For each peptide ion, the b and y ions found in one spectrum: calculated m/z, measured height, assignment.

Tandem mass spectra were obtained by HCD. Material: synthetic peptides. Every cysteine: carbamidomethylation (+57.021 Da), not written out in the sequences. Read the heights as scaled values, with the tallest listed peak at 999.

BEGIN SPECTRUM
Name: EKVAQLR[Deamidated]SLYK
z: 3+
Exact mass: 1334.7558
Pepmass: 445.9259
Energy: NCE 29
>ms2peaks
147.113: 200 = y1; 255.650: 70 = y4^2; 258.145: 40 = b2; 310.176: 470 = y2; 357.213: 70 = b3; 390.734: 10 = y6^2; 423.260: 120 = y3; 510.292: 999 = y4;
556.309: 100 = b5; 667.377: 100 = y5; 669.393: 50 = b6; 780.461: 50 = y6
END SPECTRUM

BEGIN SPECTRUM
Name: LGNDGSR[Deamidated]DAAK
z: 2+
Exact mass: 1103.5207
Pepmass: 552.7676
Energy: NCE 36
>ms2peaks
147.113: 450 = y1; 171.113: 589 = b2; 218.150: 290 = y2; 285.156: 190 = b3; 289.187: 390 = y3; 400.183: 80 = b4; 404.214: 999 = y4; 457.204: 70 = b5;
561.299: 180 = y5; 648.331: 90 = y6; 705.353: 799 = y7; 820.380: 310 = y8; 991.444: 300 = y10
END SPECTRUM

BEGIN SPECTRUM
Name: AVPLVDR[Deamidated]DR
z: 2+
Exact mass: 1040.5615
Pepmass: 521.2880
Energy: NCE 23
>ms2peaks
171.113: 30 = b2; 436.235: 999 = y7^2; 562.258: 20 = y4; 661.326: 40 = y5; 774.410: 10 = y6; 871.463: 60 = y7
END SPECTRUM

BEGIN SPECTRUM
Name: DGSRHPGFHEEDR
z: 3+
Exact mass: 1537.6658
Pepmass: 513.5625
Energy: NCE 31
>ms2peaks
175.119: 360 = y1; 290.146: 140 = y2; 343.149: 440 = y5^2; 354.165: 210 = b7^2; 416.189: 200 = b4; 416.683: 50 = y6^2; 419.188: 50 = y3; 493.720: 999 = y8^2;
496.228: 80 = b9^2; 548.231: 310 = y4; 553.248: 490 = b5; 560.750: 50 = b10^2; 625.271: 60 = b11^2; 682.784: 130 = b12^2; 685.290: 330 = y5; 707.322: 80 = b7;
832.358: 60 = y6; 854.390: 170 = b8; 889.380: 80 = y7
END SPECTRUM

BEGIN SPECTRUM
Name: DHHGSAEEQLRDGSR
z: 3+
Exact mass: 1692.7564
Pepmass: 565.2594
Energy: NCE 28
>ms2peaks
175.119: 10 = y1; 253.093: 430 = b2; 319.172: 80 = y3; 390.152: 110 = b3; 416.225: 30 = y7^2; 480.746: 50 = y8^2; 580.786: 40 = y10^2; 605.243: 10 = b6;
624.302: 100 = y11^2; 652.813: 819 = y12^2; 688.303: 10 = b12^2; 721.343: 999 = y13^2
END SPECTRUM

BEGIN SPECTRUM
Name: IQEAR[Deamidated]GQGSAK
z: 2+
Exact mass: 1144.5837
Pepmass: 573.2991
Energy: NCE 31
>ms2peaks
147.113: 70 = y1; 218.150: 50 = y2; 242.150: 819 = b2; 305.182: 40 = y3; 362.203: 190 = y4; 371.193: 250 = b3; 442.230: 70 = b4; 490.262: 70 = y5;
516.757: 80 = y10^2; 547.283: 999 = y6; 704.369: 130 = y7; 775.406: 320 = y8; 904.448: 769 = y9; 999.485: 30 = b10; 1032.507: 50 = y10
END SPECTRUM

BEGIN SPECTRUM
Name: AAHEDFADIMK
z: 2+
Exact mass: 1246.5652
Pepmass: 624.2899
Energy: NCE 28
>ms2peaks
147.113: 160 = y1; 278.153: 190 = y2; 280.140: 210 = b3; 391.237: 120 = y3; 409.183: 90 = b4; 506.264: 30 = y4; 524.210: 40 = b5; 553.253: 999 = y9^2;
577.301: 20 = y5; 588.771: 170 = y10^2; 671.278: 20 = b6; 724.370: 80 = y6; 742.315: 30 = b7; 839.397: 170 = y7; 857.342: 250 = b8; 968.439: 280 = y8;
970.427: 130 = b9; 1101.467: 50 = b10; 1105.498: 20 = y9
END SPECTRUM

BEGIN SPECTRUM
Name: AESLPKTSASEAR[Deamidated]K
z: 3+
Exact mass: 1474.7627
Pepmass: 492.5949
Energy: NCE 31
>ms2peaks
147.113: 420 = y1; 201.087: 799 = b2; 288.119: 290 = b3; 296.158: 20 = y5^2; 304.198: 70 = y2; 375.235: 150 = y3; 401.203: 10 = b4; 489.764: 90 = y9^2;
504.278: 80 = y4; 538.291: 999 = y10^2; 591.310: 210 = y5; 594.833: 150 = y11^2; 638.349: 470 = y12^2; 662.347: 90 = y6; 702.870: 50 = y13^2; 749.379: 150 = y7;
814.430: 40 = b8; 850.427: 320 = y8; 885.468: 20 = b9; 972.500: 20 = b10; 978.521: 50 = y9; 1075.574: 90 = y10
END SPECTRUM